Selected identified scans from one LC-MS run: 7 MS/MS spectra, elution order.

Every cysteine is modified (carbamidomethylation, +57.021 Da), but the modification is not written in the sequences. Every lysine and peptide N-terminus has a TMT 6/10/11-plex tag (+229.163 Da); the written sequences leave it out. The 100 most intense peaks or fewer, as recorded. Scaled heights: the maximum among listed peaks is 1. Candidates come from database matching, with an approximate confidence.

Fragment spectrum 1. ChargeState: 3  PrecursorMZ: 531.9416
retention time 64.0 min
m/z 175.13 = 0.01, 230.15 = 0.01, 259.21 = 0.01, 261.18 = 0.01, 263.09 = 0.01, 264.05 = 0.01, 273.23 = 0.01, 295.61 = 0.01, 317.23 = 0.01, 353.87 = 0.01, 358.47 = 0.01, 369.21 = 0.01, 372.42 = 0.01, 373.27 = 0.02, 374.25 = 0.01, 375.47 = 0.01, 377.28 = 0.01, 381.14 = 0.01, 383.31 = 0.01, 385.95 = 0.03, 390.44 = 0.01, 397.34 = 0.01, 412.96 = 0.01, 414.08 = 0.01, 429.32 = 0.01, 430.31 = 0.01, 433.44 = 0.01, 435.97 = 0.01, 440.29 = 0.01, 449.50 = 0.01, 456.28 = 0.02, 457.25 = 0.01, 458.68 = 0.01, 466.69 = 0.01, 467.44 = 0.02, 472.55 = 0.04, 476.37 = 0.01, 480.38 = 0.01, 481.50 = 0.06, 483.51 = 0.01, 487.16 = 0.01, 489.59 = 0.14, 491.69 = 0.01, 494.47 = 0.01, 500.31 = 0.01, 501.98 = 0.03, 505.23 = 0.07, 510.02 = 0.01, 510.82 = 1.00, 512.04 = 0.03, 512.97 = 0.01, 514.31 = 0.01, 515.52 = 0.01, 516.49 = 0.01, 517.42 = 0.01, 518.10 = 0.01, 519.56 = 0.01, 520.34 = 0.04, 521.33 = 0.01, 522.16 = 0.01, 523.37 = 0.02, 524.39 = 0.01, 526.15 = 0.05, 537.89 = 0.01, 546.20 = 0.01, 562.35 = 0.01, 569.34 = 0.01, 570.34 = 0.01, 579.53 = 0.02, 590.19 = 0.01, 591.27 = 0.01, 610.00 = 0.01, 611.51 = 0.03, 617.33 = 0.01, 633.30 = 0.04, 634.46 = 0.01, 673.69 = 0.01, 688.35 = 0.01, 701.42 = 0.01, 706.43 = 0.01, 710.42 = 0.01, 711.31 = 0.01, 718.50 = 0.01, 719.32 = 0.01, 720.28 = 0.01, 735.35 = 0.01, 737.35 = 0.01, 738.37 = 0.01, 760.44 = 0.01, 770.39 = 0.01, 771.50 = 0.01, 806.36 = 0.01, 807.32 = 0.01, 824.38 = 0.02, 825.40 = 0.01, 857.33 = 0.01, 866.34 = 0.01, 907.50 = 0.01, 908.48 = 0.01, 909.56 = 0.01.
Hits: {"M(+15.99)VNFSHIM(+15.99)PTR": "confident, 99%"}
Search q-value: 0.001; Species: Paratrimastix pyriformis
Labelled peaks:
  481.50 b(6)^2
  526.15 precursor-18^3
  520.34 y(4)
  633.30 y(5)
  385.95 y(6)^2
  611.51 b(8)^2
  634.46 y(5) iso1
  521.33 y(4) iso1

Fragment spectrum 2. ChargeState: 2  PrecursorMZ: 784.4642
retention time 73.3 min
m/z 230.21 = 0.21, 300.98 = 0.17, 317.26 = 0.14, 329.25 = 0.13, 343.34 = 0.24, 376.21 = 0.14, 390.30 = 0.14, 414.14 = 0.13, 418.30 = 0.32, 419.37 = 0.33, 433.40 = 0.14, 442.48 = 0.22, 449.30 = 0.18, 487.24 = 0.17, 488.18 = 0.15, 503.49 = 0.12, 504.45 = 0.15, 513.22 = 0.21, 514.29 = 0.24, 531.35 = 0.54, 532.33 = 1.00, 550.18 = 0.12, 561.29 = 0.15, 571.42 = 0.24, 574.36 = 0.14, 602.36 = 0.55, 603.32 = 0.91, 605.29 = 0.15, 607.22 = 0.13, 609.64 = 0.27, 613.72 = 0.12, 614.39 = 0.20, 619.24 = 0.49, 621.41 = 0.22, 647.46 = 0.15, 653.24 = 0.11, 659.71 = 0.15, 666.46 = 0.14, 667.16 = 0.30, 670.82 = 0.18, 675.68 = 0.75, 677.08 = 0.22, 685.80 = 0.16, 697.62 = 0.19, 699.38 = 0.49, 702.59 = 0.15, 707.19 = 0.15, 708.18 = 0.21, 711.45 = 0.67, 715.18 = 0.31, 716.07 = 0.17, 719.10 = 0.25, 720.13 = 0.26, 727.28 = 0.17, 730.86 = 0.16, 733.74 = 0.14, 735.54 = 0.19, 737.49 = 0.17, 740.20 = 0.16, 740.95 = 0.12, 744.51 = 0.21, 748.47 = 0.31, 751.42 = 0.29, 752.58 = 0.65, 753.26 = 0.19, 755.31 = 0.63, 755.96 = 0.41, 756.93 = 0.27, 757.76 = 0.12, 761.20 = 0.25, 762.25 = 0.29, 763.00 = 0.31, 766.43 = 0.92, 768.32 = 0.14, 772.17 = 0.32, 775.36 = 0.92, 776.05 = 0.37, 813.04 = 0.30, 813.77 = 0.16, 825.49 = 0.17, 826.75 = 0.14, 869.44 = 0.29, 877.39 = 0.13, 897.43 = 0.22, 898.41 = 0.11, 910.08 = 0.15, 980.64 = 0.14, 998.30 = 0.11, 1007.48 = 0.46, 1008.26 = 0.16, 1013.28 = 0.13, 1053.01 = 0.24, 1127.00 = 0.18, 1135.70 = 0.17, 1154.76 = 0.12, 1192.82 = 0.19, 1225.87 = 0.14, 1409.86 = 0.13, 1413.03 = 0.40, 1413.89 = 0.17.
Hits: {"LVEQGGPPGAGK": "confident, 99%"}
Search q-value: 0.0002; Species: Paratrimastix pyriformis
Labelled peaks:
  775.36 precursor-18^2
  755.31 y(6)
  699.38 b(4)
  1007.48 b(8)
  869.44 y(8)
  571.42 b(3)
  343.34 b(1)
  487.24 y(3)-17
  1135.70 b(10)
  561.29 y(4)
  433.40 y(2)
  376.21 y(1)
  414.14 a(2)

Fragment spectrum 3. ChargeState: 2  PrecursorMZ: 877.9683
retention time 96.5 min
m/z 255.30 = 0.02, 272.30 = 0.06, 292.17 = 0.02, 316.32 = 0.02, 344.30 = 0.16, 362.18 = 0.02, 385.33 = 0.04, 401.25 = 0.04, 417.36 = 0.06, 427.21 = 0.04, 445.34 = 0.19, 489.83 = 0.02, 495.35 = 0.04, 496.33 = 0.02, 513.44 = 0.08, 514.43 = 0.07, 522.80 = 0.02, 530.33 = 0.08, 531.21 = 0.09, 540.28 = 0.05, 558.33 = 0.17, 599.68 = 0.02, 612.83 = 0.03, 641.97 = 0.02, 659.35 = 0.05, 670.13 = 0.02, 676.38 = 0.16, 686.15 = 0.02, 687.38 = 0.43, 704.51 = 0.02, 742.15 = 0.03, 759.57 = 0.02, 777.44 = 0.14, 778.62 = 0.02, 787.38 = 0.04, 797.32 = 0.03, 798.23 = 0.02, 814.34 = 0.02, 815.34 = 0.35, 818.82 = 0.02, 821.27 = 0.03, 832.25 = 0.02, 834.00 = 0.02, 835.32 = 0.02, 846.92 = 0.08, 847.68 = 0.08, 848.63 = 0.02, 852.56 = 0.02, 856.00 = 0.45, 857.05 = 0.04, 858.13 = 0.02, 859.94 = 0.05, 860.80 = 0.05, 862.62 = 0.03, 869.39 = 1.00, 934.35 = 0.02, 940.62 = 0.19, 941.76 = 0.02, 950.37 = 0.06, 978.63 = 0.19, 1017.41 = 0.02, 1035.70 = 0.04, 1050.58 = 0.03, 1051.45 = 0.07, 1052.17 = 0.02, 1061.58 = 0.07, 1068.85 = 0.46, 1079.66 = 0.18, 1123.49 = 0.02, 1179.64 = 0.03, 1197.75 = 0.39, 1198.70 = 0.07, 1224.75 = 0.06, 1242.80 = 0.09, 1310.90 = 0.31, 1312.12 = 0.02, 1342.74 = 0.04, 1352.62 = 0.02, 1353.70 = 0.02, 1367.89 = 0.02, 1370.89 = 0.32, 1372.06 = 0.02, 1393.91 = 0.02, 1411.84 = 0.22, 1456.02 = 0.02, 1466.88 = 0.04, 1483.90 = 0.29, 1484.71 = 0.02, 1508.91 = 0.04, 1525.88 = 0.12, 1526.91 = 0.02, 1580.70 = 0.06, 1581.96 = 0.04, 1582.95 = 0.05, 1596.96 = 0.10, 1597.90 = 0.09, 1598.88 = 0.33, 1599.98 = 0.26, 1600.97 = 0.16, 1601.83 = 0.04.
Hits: {"NTLEQYTYQIPR": "confident, 99%"}
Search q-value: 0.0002; Species: Paratrimastix pyriformis
Labelled peaks:
  869.39 precursor-18^2
  1068.85 y(8)
  687.38 b(4)
  1197.75 y(9)
  815.34 b(5)
  1370.89 b(9)
  1310.90 y(10)
  1483.90 b(10)
  1411.84 y(11)
  940.62 y(7)
  978.63 b(6)
  445.34 b(2)
  1079.66 b(7)
  558.33 b(3)
  344.30 b(1)
  676.38 y(5)
  777.44 y(6)
  1242.80 b(8)
  513.44 y(4)
  530.33 a(3)
  1061.58 b(7)-18
  1198.70 y(9) iso1
  272.30 y(2)
  1224.75 b(8)-18
  417.36 a(2)
  1466.88 b(10)-17
  385.33 y(3)
  427.21 b(2)-18
  495.35 y(4)-18
  1179.64 y(9)-18
  1050.58 y(8)-18
  941.76 y(7) iso1
  316.32 a(1)
  1372.06 b(9) iso1
  255.30 y(2)-17
  778.62 y(6) iso1
  1484.71 b(10) iso1

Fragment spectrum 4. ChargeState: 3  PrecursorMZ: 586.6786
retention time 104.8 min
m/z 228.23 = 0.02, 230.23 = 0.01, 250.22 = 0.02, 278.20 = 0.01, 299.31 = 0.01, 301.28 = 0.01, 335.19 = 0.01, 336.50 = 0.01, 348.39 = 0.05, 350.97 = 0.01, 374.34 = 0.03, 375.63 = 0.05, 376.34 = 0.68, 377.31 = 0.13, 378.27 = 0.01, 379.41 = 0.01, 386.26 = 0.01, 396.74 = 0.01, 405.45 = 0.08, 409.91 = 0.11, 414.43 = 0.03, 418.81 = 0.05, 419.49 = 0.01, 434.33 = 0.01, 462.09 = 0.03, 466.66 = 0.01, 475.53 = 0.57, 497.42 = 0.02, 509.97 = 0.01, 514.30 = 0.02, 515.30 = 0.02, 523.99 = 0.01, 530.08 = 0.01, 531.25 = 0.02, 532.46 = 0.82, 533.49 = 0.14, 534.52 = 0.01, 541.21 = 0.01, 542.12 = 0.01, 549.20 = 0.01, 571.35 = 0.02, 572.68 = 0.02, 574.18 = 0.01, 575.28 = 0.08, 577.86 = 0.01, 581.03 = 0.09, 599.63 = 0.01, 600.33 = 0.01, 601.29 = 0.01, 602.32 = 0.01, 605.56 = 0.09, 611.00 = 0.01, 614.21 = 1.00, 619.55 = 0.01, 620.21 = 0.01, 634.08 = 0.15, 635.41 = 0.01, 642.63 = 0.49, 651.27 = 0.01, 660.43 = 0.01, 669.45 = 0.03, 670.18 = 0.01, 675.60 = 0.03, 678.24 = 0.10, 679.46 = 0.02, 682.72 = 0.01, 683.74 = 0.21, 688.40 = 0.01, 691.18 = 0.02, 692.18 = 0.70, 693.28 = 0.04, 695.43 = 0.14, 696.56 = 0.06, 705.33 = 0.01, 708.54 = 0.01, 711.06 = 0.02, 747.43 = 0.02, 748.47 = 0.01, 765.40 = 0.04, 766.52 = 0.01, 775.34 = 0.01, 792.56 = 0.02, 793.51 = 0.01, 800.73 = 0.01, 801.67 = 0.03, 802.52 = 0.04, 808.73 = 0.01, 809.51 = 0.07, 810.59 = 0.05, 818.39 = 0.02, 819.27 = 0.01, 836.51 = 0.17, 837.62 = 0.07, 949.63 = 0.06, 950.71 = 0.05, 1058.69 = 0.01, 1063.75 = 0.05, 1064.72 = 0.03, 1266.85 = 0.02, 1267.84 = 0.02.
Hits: {"AITYSALNYGVK": "confident, 99%"}
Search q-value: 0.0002; Species: Paratrimastix pyriformis
Labelled peaks:
  614.21 b(9)^2
  532.46 y(3)
  692.18 b(11)^2
  376.34 y(1)
  475.53 b(7)^2 or y(2)
  642.63 b(10)^2
  836.51 b(6)
  533.49 y(3) iso1
  695.43 y(4)
  377.31 y(1) iso1
  409.91 b(6)-18^2
  581.03 precursor-18^3
  405.45 y(5)^2
  809.51 y(5)
  837.62 b(6) iso1
  949.63 b(7)
  696.56 y(4) iso1
  418.81 b(6)^2
  1063.75 b(8)
  950.71 b(7) iso1
  348.39 y(4)^2
  810.59 y(5) iso1
  765.40 b(5)
  1064.72 b(8) iso1
  462.09 y(6)^2
  414.43 b(2)
  766.52 b(5) iso1

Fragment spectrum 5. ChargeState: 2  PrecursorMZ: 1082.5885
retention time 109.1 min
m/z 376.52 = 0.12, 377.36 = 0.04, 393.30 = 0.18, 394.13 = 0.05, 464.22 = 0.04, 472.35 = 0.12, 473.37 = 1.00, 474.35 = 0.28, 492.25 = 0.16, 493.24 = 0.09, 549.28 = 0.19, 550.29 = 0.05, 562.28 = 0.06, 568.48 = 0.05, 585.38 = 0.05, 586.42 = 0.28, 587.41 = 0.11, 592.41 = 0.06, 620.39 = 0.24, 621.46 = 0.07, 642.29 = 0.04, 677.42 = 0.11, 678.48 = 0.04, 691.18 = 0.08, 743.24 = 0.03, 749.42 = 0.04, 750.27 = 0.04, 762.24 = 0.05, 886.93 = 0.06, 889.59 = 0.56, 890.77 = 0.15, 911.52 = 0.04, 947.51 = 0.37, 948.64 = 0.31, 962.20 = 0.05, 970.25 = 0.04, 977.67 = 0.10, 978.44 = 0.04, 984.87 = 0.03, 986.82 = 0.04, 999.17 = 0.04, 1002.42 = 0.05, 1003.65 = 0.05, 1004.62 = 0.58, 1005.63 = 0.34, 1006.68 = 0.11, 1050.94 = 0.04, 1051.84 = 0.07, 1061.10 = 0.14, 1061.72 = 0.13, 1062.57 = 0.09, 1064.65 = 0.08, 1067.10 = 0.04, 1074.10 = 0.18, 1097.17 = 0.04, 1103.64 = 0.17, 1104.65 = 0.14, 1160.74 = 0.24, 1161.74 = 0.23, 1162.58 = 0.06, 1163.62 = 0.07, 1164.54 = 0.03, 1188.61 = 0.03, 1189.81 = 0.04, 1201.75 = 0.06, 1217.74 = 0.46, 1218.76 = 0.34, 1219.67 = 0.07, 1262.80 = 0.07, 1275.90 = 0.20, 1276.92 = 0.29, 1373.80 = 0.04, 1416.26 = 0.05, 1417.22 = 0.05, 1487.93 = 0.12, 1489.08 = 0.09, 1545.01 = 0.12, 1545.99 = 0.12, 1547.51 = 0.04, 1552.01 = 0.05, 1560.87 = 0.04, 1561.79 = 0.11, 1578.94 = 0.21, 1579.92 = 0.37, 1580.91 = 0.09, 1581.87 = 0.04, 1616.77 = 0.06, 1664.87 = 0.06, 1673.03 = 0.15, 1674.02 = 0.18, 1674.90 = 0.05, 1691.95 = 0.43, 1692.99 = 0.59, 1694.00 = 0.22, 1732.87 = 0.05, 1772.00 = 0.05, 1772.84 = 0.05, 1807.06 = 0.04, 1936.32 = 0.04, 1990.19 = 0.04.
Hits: {"YVGAGPDDVNPTYLPK": "confident, 99%"}
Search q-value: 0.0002; Species: Paratrimastix pyriformis
Labelled peaks:
  473.37 y(2)
  1004.62 b(8)
  889.59 b(7)
  1217.74 b(10)
  1691.95 b(14)
  947.51 y(6)
  1005.63 b(8) iso1
  1218.76 b(10) iso1
  586.42 y(3)
  620.39 b(4)
  1160.74 y(8)
  1578.94 b(13)
  1275.90 y(9)
  549.28 b(3)
  393.30 b(1)
  1674.02 b(14)-18
  1103.64 b(9)
  492.25 b(2)
  1673.03 y(14)
  890.77 b(7) iso1
  1104.65 b(9) iso1
  1061.72 y(7)
  1487.93 y(11)
  1545.01 y(12)
  1545.99 y(12) iso1
  376.52 y(1)
  1561.79 b(13)-17
  587.41 y(3) iso1
  677.42 b(5)
  1062.57 y(7) iso1
  1489.08 y(11) iso1
  621.46 b(4) iso1
  592.41 a(4)
  550.29 b(3) iso1
  394.13 b(1) iso1
  568.48 y(3)-18
  678.48 b(5) iso1
  749.42 y(4)
  377.36 y(1) iso1
  1373.80 y(10)-17
  1560.87 b(13)-18

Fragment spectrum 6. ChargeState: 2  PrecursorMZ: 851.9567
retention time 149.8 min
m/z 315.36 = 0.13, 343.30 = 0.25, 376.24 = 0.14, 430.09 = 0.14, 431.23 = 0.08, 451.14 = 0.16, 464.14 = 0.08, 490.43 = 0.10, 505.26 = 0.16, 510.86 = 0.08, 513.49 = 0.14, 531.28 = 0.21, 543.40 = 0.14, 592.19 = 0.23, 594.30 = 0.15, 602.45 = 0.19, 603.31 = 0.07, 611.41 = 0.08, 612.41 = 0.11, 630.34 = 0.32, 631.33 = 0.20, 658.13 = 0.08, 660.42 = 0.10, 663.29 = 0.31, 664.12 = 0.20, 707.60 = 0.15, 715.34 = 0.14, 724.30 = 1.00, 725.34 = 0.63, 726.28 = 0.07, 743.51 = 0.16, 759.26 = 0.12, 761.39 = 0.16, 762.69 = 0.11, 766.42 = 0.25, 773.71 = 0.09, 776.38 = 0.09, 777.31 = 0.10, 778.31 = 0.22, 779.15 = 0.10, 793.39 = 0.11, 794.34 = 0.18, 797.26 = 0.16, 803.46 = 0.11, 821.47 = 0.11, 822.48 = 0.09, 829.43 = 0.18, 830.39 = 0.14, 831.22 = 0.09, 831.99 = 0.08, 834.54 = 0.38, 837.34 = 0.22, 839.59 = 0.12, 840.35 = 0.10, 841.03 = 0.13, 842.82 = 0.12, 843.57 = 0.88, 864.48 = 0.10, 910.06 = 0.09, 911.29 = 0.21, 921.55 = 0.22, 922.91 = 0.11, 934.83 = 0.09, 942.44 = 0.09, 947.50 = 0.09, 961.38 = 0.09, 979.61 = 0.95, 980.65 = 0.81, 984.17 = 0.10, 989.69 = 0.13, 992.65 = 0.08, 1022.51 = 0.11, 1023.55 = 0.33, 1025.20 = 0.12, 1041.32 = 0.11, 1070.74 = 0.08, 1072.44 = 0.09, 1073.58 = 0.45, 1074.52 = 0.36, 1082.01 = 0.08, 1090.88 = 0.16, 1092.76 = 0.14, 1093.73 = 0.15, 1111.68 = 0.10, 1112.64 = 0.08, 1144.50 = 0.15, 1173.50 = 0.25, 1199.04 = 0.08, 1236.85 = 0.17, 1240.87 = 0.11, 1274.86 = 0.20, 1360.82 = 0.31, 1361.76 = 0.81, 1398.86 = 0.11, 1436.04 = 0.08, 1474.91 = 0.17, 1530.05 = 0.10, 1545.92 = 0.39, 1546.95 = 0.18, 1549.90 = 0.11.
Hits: {"ISTVYADIFSAMR": "confident, 99%"}
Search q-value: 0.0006; Species: Paratrimastix pyriformis
Labelled peaks:
  724.30 y(6)
  979.61 b(7)
  1073.58 y(9)
  1074.52 y(9) iso1
  630.34 b(4)
  1360.82 y(12)
  343.30 b(1)
  531.28 b(3)
  602.45 a(4)
  594.30 y(5)-17
  1092.76 b(8)
  513.49 b(3)-18
  315.36 a(1)
  839.59 y(7)
  612.41 b(4)-18
  793.39 b(5)
  821.47 y(7)-18
  864.48 b(6)
  464.14 y(4)
  611.41 y(5)

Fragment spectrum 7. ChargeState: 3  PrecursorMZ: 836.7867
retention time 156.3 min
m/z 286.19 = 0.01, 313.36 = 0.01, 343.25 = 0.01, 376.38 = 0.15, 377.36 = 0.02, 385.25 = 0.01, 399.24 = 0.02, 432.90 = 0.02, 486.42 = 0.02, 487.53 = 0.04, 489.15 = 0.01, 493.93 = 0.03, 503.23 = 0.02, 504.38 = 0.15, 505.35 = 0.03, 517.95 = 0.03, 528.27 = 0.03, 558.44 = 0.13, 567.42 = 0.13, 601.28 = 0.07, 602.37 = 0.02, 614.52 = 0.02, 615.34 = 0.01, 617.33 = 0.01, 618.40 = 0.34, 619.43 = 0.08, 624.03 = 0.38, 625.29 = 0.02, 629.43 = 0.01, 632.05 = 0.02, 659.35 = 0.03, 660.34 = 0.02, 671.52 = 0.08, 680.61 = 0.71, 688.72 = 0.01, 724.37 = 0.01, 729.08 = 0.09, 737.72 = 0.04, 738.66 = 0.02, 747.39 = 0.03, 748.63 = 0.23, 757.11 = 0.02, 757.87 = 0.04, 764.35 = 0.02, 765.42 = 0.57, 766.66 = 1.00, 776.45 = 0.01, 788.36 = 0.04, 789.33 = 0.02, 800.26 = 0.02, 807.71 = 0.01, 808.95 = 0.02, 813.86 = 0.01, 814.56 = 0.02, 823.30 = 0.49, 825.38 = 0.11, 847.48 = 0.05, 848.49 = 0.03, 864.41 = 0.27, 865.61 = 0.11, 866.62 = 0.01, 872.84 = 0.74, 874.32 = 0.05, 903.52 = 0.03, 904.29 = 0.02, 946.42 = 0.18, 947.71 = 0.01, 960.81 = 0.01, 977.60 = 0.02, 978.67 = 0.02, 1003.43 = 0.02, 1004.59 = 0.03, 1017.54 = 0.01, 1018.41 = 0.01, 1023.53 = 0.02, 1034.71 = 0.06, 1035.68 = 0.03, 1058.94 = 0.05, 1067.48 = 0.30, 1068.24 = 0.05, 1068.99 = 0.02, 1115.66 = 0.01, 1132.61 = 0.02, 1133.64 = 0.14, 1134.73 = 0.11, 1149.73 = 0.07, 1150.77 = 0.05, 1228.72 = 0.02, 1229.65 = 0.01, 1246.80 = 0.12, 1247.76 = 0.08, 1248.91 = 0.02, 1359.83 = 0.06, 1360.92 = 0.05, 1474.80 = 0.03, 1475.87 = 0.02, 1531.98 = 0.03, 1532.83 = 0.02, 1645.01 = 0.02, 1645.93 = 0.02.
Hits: {"LGGAMEDTELIDGLVFNQK": "confident, 99%"}
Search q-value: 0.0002; Species: Paratrimastix pyriformis
Labelled peaks:
  766.66 b(13)^2
  872.84 b(15)^2
  680.61 b(11)^2
  765.42 y(4)
  823.30 b(14)^2
  624.03 b(10)^2
  618.40 y(3)
  1067.48 b(18)^2
  946.42 b(16)^2
  376.38 y(1)
  504.38 y(2)
  1133.64 b(9)
  567.42 b(9)^2
  558.44 b(9)-18^2
  1246.80 b(10)
  1134.73 b(9) iso1
  729.08 b(12)-18^2
  1247.76 b(10) iso1
  671.52 b(11)-18^2
  619.43 y(3) iso1
  1149.73 y(8)
  1034.71 y(7)
  1359.83 b(11)
  1360.92 b(11) iso1
  1150.77 y(8) iso1
  847.48 y(5)-17
  788.36 b(6)
  1474.80 b(12)
  1035.68 y(7) iso1
  659.35 b(5)
  505.35 y(2) iso1
  1004.59 b(8)
  848.49 y(5)-17 iso1
  517.95 y(7)^2
  903.52 b(7)
  528.27 b(4)
  977.60 y(6)
  1475.87 b(12) iso1
  377.36 y(1) iso1
  1132.61 y(8)-17
  978.67 y(6) iso1
  660.34 b(5) iso1
  789.33 b(6) iso1

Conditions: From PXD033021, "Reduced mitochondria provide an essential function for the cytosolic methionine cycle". Sampled organism(s): Paratrimastix pyriformis. Sample details: material: cells; tmt channels: differential centrifugation subcellular fractions (LOPIT). Proteins were cut into peptides with trypsin. These are CID spectra acquired on Orbitrap Fusion. Fragment masses are of low resolution, good to about 0.5 m/z.